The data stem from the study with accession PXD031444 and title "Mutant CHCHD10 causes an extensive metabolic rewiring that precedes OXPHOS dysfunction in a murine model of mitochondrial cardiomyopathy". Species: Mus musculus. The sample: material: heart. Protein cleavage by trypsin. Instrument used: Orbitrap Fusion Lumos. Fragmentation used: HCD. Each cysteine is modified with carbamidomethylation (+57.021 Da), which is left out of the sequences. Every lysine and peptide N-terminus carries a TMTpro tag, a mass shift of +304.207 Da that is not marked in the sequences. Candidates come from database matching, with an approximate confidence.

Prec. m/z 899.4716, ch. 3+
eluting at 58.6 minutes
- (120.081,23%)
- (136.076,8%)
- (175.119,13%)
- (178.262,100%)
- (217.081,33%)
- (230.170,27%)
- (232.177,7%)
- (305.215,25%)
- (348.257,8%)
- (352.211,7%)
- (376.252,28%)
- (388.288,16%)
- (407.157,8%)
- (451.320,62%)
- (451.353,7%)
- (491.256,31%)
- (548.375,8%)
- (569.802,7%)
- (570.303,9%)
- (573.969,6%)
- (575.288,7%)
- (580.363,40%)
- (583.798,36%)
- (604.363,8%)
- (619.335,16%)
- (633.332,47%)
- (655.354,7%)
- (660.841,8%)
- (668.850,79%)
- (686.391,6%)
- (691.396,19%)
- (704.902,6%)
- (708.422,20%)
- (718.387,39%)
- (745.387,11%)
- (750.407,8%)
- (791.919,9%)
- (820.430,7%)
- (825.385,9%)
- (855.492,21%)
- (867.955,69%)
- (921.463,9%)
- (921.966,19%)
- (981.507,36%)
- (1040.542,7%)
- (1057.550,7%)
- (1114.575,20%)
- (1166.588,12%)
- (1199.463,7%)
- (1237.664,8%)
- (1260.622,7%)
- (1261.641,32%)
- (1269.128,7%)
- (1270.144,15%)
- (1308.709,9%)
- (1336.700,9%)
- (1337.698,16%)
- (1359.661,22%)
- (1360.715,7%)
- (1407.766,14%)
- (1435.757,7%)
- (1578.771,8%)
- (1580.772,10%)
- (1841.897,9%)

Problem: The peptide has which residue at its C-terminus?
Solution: K = lysine.

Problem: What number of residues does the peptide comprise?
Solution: Its length is 18 residues.

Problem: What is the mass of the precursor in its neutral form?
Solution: (m/z − 1.00728) × 3 = 2695.393 Da.

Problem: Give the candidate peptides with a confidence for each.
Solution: QNRYDGQVAVFGSDFQEK
Estimated probability: 0.99

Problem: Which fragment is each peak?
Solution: 451.32 y1 +K, 580.36 y2 +E, 708.42 y3 +Q, 855.49 y4 +F, 1057.55 y6 +SD, 1114.58 y7 +G, 1261.64 y8 +F, 1360.72 y9 +V, 352.21 b3(2+) +QNR, 981.51 b5 +YD, 491.26 b5(2+), 1166.59 b7 +GQ, 583.80 b7(2+), 633.33 b8(2+) +V, 1336.70 b9 +A, 668.85 b9(2+), 1435.76 b10 +V, 718.39 b10(2+), 791.92 b11(2+) +F, 820.43 b12(2+) +G, 1841.90 b14 +SD, 921.46 b14(2+), 691.40 y3-NH3, 686.39 b3-NH3, 575.29 b7-NH3(2+), 1407.77 a10, 407.16 internal-FGSD, 120.08 imm F, 136.08 imm Y, 305.22 intact tag, 921.97 b14(2+) 13C

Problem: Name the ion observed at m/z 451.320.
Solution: The annotation at m/z 451.320 is y1, which stands for the last residue (K), charge 1+.